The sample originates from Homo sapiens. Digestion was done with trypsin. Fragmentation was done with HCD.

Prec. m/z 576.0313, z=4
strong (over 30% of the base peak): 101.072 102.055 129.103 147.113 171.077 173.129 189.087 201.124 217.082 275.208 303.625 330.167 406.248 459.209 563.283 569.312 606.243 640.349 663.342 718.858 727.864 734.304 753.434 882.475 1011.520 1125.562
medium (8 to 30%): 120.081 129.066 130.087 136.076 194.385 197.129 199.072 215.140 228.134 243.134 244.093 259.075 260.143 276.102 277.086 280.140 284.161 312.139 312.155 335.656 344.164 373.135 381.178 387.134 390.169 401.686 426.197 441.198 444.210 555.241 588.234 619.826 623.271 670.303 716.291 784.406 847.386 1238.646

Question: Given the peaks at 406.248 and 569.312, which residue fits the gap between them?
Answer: For a gap of 163.064, the match is tyrosine (Y), with residue mass 163.063.

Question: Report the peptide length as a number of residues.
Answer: A total of 19 residues.

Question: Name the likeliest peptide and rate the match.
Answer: TDLEM(ox)QIESLNEELAYMKK, probability 99%

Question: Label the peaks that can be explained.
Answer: 101.07 imm(Q) | 102.06 imm(E) | 129.10 y1-H2O | 130.09 y1-NH3 | 136.08 imm(Y) | 147.11 y1 | 173.13 int. SL-CO | 189.09 a2 | 199.07 b2-H2O | 201.12 int. SL | 215.14 int. LE-CO | 217.08 b2 | 228.13 int. LN | 243.13 int. LE | 244.09 int. NE | 259.08 int. EM(ox)-H2O | 260.14 int. MK | 275.21 y2 | 276.10 int. M(ox)Q | 277.09 int. EM(ox) | 312.16 b3-H2O | 330.17 b3 | 373.14 int. NEE | 390.17 int. LEM(ox) | 406.25 y3 | 441.20 b4-H2O | 444.21 int. ESLN | 459.21 b4 | 563.28 y9²⁺ | 569.31 y4 | 588.23 b5-H2O | 606.24 b5 | 619.83 y10²⁺ | 640.35 y5 | 663.34 y11²⁺ | 670.30 b6-CH4SO | 716.29 b6-H2O | 718.86 y12-H2O²⁺ | 727.86 y12²⁺ | 734.30 b6 | 753.43 y6 | 784.41 y13²⁺ | 847.39 b7 | 882.48 y7 | 1011.52 y8 | 1125.56 y9 | 1238.65 y10